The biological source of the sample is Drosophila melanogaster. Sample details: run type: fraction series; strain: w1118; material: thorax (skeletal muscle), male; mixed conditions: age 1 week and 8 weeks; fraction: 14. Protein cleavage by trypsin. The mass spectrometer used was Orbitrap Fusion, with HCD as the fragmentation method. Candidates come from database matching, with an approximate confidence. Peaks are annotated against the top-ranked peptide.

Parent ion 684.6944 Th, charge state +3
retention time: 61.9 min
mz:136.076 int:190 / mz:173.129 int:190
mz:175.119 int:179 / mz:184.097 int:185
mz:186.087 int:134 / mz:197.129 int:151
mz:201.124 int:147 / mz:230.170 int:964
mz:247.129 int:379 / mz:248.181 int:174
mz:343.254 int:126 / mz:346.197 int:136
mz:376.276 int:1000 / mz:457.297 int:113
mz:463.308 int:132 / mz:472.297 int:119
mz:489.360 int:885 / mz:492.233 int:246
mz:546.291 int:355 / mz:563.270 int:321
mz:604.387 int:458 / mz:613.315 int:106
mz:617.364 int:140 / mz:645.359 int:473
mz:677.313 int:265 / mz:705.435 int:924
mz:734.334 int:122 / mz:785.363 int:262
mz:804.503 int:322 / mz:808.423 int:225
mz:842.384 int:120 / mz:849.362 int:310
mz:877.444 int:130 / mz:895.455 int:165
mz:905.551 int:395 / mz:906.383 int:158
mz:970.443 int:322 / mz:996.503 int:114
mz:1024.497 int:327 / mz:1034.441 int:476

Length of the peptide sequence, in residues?
Number of residues: 15.

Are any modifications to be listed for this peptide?
Affirmative: a TMT 6/10/11-plex tag on the N-terminus, oxidation on M1 and a TMT 6/10/11-plex tag on K15.

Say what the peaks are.
y1 +K[TMT6plex] at 376.276; y2 +L at 489.360; y3 +D at 604.387; y4 +T at 705.435; y5 +V at 804.503; y6 +T at 905.551; b2 +[TMT6plex]-M[Oxidation]D at 492.233; b3 +A at 563.270; b4 +N at 677.313; b5 +G at 734.334; b6 +D at 849.362; b7 +G at 906.383; b8 +Q at 1034.441; b4-CH4SO at 613.315; b6-CH4SO at 785.363; b7-CH4SO at 842.384; b8-CH4SO at 970.443; internal TV-CO at 173.129; internal AN at 186.087; internal TV at 201.124; intact tag at 230.170

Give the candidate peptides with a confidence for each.
[TMT6plex]-M[Oxidation]DANGDGQITVTDLK[TMT6plex] - 99%

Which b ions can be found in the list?
b2, b3, b4, b5, b6, b7 and b8.

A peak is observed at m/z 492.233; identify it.
m/z 492.233, ion b2, the first 2 residues (MD), charge 1+.